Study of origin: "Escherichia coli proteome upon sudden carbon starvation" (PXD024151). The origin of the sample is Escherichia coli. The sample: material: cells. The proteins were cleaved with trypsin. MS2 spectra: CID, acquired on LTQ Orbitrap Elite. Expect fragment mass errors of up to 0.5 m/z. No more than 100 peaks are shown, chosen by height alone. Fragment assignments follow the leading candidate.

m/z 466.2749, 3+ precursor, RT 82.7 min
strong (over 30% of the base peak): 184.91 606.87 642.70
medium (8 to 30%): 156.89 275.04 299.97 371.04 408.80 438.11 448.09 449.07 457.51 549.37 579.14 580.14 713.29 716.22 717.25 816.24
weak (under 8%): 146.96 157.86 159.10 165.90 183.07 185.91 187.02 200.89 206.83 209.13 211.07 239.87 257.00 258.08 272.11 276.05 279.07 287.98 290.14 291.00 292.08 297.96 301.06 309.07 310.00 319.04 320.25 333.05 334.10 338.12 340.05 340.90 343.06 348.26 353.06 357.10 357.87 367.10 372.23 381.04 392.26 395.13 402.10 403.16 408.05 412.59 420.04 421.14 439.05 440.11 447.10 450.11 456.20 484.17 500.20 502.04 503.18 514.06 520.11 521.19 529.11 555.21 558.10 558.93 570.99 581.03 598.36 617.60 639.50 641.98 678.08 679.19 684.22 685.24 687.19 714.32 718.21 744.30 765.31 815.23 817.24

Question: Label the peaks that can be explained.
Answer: y_2 +KK = 275.04; y_6 = 713.29; y_6++ = 357.10; y_8++ +AE = 457.51; y_10++ +AI = 549.37; y_11++ +D = 606.87; y_12++ +A = 642.70; b_2 +LA = 184.91; b_3 +D = 299.97; b_4 +A = 371.04; b_5 +I = 484.17; b_6 +A = 555.21; b_7 +E = 684.22; b_4-H2O = 353.06; b_9++ or y_8-H2O++ = 448.09; b_4 M+1 = 372.23; y_6 M+1 = 714.32

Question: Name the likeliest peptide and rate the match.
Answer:
#1 LADAIAEPLLDKK (prob. 0.99)

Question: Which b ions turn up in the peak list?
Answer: b2, b3, b4, b5, b6 and b7.